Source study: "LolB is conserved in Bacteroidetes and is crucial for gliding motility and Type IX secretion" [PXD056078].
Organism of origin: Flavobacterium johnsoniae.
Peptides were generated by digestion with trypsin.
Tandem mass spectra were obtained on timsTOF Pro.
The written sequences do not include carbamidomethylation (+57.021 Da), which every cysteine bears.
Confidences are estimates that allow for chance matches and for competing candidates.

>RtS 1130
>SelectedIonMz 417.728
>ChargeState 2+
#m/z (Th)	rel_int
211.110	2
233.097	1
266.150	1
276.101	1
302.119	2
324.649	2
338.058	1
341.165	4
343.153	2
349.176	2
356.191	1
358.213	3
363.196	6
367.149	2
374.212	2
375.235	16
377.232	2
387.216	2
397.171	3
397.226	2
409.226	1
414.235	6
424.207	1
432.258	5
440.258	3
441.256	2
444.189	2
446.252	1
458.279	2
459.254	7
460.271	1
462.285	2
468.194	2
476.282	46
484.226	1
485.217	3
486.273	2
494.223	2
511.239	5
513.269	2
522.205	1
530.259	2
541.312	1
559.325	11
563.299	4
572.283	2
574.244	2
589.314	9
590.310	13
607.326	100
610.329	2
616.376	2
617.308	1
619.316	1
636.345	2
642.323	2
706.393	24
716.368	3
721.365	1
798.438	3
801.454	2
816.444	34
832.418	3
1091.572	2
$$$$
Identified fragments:
375.235 → y3+
476.282 → y4+
607.326 → y5+
706.393 → y6+
358.213 → y3-NH3+
458.279 → y4-H2O+
459.254 → y4-NH3+
589.314 → y5-H2O+
211.110 → b2-NH3+
341.165 → b3-H2O+
642.323 → b6-H2O+
233.097 → internal MT
ID: QVMTSLR - almost certain, 98%
Modified residues: none
Cleavages seen: 4 of 6
Measured neutral mass: 833.441 Da